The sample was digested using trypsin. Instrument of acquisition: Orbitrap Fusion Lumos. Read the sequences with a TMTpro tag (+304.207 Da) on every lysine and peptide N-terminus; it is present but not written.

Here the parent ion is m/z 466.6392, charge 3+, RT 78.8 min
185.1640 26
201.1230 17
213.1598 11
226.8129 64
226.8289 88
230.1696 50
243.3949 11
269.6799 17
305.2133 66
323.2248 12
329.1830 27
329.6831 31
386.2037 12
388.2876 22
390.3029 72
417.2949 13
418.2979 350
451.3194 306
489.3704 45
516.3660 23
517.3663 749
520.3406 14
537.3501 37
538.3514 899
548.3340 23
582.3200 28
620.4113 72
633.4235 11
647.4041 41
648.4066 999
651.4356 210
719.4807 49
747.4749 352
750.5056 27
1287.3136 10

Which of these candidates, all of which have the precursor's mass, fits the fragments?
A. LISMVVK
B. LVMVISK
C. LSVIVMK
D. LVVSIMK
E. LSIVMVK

The answer is B, LVMVISK.

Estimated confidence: 0.99
Ions assigned:
int. VI-CO: 185.16
int. IS: 201.12
int. VI: 213.16
y2++: 269.68
cleaved tag: 305.21
a1+: 390.30
b1+: 418.30
y1+: 451.32
a2+: 489.37
b2+: 517.37
y2-H2O+: 520.34
y2+: 538.35
a3+: 620.41
y3-H2O+: 633.42
b3+: 648.41
y3+: 651.44
a4+: 719.48
b4+: 747.47
y4+: 750.51